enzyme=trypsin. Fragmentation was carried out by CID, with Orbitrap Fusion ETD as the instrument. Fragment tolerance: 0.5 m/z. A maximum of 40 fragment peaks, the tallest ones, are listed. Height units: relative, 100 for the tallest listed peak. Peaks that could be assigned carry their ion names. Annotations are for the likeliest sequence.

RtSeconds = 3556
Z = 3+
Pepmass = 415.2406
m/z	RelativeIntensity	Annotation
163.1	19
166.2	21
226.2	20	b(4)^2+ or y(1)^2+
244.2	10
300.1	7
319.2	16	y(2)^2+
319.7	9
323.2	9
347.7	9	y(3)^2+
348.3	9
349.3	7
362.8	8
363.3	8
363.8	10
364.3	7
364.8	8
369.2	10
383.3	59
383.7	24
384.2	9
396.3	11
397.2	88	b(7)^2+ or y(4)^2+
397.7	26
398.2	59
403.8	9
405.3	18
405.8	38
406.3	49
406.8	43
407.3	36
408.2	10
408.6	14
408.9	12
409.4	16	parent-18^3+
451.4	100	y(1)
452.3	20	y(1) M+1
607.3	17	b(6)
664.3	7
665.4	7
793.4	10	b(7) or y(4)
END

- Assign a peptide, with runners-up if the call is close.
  {"LAHEVGWK[iTRAQ8plex]": 0.95}

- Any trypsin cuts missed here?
  The peptide contains none.

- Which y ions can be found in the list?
  y1, y2 and y3.

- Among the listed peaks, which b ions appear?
  b6.